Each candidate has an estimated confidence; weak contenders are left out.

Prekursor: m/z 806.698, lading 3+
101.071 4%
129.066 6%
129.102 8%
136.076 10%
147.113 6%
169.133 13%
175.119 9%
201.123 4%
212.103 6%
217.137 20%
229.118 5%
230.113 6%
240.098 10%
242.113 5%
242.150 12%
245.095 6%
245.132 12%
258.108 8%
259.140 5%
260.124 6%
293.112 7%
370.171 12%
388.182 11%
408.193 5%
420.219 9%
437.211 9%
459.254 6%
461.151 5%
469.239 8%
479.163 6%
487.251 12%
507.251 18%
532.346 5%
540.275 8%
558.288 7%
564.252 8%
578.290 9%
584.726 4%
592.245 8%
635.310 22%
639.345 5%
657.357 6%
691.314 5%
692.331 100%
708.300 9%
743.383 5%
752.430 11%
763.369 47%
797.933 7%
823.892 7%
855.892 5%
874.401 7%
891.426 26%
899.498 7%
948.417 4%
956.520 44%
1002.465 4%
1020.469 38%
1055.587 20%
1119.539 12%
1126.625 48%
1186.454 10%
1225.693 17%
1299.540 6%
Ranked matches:
#1 LMYEGNPM[Oxidation]SM[Oxidation]IVEQAGGASSTGR 99%
Mods: oxidation on M8 and oxidation on M10; Formula: C98H160N28O37S3; Matched intensity: 60%; Bond coverage: 14 of 22
Interpreted peaks: 101.071 [immonium Q]; 129.066 [int. AG]; 136.076 [immonium Y]; 175.119 [y1]; 201.123 [int. VE-28]; 212.103 [int. NP]; 217.137 [a2]; 229.118 [int. VE]; 230.113 [int. EQ-28]; 240.098 [int. EQ-18]; 245.095 [int. PM[Oxidation]]; 245.132 [b2]; 258.108 [int. EQ]; 293.112 [int. YE]; 408.193 [b3]; 420.219 [y4]; 437.211 [y10-18(2+)]; 479.163 [int. PM[Oxidation]SM[Oxidation]]; 507.251 [y5]; 578.290 [y6]; 592.245 [int. PM[Oxidation]SM[Oxidation]I]; 635.310 [y7]; 691.314 [int. PM[Oxidation]SM[Oxidation]IV]; 692.331 [y8]; 708.300 [b6]; 763.369 [y9]; 823.892 [y17-64(2+)]; 855.892 [y17(2+)]; 874.401 [y10-17]; 891.426 [y10]; 1002.465 [y11-18]; 1020.469 [y11]; 1119.539 [y12]; 1186.454 [b10]; 1299.540 [b11]

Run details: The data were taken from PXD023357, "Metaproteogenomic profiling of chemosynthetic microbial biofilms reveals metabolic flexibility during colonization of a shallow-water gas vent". Sample conditions: organism: microbial mat metagenome (Epsilon- and Gammaproteobacteria); material: filamentous microbial biofilm; setting: shallow-water marine gas vent, about 3 m depth; extract: total protein, Laemmli buffer and urea, in-gel trypsin digest; method: label-free nanoLC-MS/MS, C18, Q Exactive HF, data-dependent acquisition. Digestion: trypsin.